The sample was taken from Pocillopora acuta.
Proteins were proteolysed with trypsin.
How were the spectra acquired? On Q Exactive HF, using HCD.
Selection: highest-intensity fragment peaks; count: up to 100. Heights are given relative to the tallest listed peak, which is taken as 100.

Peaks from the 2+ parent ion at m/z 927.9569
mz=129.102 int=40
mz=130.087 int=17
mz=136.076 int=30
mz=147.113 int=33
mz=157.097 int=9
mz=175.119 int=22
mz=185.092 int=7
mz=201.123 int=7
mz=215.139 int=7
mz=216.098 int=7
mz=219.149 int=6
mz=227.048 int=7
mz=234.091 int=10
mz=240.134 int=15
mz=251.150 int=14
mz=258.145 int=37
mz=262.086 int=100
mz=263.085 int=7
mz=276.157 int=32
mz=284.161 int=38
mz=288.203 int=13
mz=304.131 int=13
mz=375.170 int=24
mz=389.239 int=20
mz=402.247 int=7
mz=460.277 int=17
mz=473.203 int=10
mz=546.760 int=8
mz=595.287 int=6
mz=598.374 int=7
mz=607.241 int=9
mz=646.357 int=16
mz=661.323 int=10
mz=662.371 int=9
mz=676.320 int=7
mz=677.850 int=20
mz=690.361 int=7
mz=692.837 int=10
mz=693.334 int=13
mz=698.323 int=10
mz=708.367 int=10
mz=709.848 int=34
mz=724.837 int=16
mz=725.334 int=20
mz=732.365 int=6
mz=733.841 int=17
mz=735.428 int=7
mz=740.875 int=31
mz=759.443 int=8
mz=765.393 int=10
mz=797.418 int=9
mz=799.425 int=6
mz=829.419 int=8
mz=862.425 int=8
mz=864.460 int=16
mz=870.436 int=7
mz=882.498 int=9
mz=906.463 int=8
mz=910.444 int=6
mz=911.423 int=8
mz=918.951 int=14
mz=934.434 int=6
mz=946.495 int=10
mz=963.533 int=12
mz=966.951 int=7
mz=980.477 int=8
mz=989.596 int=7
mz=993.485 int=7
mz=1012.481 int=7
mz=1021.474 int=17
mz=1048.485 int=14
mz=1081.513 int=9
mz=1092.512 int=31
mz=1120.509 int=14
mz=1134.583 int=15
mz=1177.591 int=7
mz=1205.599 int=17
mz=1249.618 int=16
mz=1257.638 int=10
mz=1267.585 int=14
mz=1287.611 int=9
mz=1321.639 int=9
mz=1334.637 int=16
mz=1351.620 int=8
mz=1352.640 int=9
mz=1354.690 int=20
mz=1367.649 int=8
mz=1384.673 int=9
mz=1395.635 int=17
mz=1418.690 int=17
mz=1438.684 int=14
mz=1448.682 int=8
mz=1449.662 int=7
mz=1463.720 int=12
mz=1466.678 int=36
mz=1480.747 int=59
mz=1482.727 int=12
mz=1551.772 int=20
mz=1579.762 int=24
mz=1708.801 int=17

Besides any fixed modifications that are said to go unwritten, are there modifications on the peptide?
Yes, the peptide bears carbamidomethylation on C2.

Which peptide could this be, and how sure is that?
TC(cam)IPSFREEFQAIEK - 99%

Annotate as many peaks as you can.
147.113 is y1+ | 276.157 is y2+ | 389.239 is y3+ | 460.277 is y4+ | 993.485 is y8+ | 1480.747 is y12+ | 740.875 is y12++ | 797.418 is y13++ | 262.086 is b2+ | 375.170 is b3+ | 862.425 is b7+ | 1120.509 is b9+ | 1267.585 is b10+ | 1395.635 is b11+ | 698.323 is b11++ | 1466.678 is b12+ | 733.841 is b12++ | 1579.762 is b13+ | 1708.801 is b14+ | 129.102 is y1-H2O+ | 130.087 is y1-NH3+ | 258.145 is y2-H2O+ | 1463.720 is y12-NH3+ | 732.365 is y12-NH3++ | 724.837 is b12-H2O++ | 725.334 is b12-NH3++ | 234.091 is a2+ | 1092.512 is a9+ | 1367.649 is a11+ | 1438.684 is a12+ | 1551.772 is a13+ | 918.951 is precursor-H2O++ | 157.097 is internal PS-CO | 185.092 is internal PS

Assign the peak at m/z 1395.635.
Peak m/z 1395.635 -> b11+: the first 11 residues (TCIPSFREEFQ), charge 1+.